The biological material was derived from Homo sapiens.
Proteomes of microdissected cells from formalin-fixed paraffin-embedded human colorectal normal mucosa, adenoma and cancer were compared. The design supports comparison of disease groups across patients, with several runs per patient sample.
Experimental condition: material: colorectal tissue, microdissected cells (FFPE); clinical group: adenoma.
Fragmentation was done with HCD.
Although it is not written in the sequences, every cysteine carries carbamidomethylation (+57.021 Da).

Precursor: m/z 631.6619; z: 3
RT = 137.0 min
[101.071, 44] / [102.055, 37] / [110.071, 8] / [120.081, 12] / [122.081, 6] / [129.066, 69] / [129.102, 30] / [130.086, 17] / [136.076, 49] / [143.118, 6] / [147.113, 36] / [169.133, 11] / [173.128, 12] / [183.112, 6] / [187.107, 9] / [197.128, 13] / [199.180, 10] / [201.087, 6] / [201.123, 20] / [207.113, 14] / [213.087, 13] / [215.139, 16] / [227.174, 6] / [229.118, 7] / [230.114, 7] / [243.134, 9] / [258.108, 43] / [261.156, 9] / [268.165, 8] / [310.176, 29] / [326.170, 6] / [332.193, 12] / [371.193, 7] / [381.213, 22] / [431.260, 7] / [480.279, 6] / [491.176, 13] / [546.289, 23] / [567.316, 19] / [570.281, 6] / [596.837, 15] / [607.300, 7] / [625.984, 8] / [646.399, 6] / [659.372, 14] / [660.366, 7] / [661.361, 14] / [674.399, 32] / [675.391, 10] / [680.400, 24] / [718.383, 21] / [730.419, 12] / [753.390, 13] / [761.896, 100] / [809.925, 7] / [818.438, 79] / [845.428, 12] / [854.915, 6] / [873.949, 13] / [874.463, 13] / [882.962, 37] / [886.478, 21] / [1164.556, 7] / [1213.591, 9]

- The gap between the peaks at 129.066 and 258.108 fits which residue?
  With a residue mass of 129.043, glutamate (E) matches the gap of 129.042.

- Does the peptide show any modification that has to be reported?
  No, none to report.

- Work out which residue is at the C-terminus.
  Lysine, i.e. K.

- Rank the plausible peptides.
  GAELSNEERNLLSVAYK (0.99)

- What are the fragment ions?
  y1+	147.113
y2+	310.176
y3+	381.213
y4+	480.279
y5+	567.316
y6+	680.400
y10++	596.837
y11++	661.361
y12++	718.383
y13++	761.896
y14++	818.438
y15++	882.962
b2+	129.066
b3+	258.108
b4+	371.193
b11+	1213.591
b11++	607.300
y1-H2O+	129.102
y1-NH3+	130.086
y6-NH3++	332.193
y13-NH3++	753.390
y14-NH3++	809.925
a2+	101.071
a3+	230.114
precursor-NH3+++	625.984
int. LS-CO	173.128
int. LS-H2O	183.112
int. SV	187.107
int. LL-CO	199.180
int. AE	201.087
int. LS	201.123
int. EL-CO	215.139
int. LL	227.174
int. EL	243.134
imm. E	102.055
imm. Y	136.076

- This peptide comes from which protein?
  14-3-3 protein theta (YWHAQ, P27348), residues 33 to 49; it is shared, with other genes numbering 1.

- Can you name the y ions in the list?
  y1, y2, y3, y4, y5, y6, y10, y11, y12, y13, y14 and y15.

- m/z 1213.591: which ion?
  What appears at m/z 1213.591 is b11+, namely the first 11 residues (GAELSNEERNL), charge 1+.

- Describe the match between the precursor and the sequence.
  We calculate m/z 631.6619, so the error is 0.0 ppm.